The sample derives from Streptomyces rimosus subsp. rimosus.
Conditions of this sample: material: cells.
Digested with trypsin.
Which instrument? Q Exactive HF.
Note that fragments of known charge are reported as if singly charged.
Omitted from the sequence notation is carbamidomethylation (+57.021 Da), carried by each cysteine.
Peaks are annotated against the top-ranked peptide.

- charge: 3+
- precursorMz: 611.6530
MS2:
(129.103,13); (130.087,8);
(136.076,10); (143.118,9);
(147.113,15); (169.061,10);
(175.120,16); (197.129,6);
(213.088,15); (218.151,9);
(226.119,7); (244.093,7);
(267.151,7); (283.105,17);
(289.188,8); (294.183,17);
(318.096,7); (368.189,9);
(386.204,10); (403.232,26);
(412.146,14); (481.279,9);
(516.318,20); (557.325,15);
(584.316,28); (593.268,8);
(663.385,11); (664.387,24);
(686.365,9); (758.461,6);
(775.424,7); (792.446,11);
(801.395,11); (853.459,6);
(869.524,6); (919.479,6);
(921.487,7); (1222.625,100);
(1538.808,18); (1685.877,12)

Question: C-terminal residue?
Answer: Arginine, written R.

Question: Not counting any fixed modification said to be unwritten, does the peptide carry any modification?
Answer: No modification to report.

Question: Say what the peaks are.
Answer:
  175.120 y1
  557.325 y4
  686.365 y5
  801.395 y6
  1538.808 y13
  1685.877 y14
  919.479 b8
  267.151 a2

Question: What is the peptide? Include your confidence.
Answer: {"FFTRPQAALDEPWVR": "99%"}